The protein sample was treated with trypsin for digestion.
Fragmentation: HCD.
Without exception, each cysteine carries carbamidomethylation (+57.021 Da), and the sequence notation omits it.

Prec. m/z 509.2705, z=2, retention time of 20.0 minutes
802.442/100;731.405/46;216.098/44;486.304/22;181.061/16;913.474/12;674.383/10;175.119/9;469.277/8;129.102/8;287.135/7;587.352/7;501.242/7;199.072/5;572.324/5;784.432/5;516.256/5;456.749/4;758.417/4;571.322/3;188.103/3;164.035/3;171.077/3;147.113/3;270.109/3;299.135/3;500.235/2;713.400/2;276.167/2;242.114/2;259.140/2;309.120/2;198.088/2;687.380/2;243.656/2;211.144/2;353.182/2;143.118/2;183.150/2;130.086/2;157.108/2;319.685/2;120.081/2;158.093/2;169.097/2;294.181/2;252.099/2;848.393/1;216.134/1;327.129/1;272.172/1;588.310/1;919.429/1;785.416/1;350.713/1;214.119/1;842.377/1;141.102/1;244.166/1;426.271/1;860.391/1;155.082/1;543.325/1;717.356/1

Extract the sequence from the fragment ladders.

The precursor m/z of 509.2705 at charge 2+ translates to a neutral mass of 1016.526 Da.

y series read C-terminus first; origin at water plus a proton (19.018):
y1 175.119: +156.101 = R
y2 276.167: +101.048 = T
y4 486.304: +210.137 = a gap, perhaps L/I + P
y5 587.352: +101.048 = T
y6 674.383: +87.031 = S
y7 731.405: +57.022 = G
y8 802.442: +71.037 = A
From the last y ion up to MH+: 215.09 = a gap, perhaps N + T, or Q + S

b series (read from the N-terminus; start 1.007, a proton):
b2 216.098: +215.091 = a gap, perhaps N + T, or Q + S
b3 287.135: +71.037 = A

Reading, N- to C-terminus: [gap 215.091]AGST[gap 210.137]TR (unresolved stretches are given as masses).

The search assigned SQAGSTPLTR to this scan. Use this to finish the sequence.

The gap of 215.091 is SQ, calculated 215.091.
The gap of 210.137 is PL, calculated 210.137.
Peptide mass: 1016.525 Da (calculated).

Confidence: 0.99
Explained peaks:
175.119: y1
276.167: y2
486.304: y4
587.352: y5
294.181: y5²⁺
674.383: y6
731.405: y7
802.442: y8
216.098: b2
287.135: b3
157.108: y1-H2O
158.093: y1-NH3
469.277: y4-NH3
713.400: y7-H2O
784.432: y8-H2O
785.416: y8-NH3
913.474: y9-NH3
456.749: y9-H2O²⁺
198.088: b2-H2O
199.072: b2-NH3
270.109: b3-NH3
327.129: b4-NH3
188.103: a2
259.140: a3
183.150: int PL-CO
211.144: int PL